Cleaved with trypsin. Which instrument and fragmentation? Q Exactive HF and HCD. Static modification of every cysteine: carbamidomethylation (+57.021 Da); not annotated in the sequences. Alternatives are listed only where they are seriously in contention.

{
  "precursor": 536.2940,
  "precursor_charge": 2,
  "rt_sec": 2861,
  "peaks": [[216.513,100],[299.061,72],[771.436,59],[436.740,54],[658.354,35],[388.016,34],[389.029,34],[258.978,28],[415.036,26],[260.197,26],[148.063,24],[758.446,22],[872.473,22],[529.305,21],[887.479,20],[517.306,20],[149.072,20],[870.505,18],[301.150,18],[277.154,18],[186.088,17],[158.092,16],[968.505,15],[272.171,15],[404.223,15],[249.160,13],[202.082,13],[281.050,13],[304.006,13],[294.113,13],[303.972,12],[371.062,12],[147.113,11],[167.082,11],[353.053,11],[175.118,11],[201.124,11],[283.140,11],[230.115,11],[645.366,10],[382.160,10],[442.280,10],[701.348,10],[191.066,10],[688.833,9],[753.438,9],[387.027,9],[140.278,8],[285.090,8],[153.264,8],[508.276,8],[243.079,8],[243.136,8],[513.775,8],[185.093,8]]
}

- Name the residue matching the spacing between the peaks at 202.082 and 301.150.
  They sit 99.068 apart, and that matches valine (V) (residue mass 99.068).

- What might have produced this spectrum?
  NSVLESGIPR [firm]

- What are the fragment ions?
  - y1, 175.118
- y2, 272.171
- y4, 442.280
- y5, 529.305
- y6, 658.354
- y7, 771.436
- y8, 870.505
- b2, 202.082
- b3, 301.150
- y1-NH3, 158.092
- b3-H2O, 283.140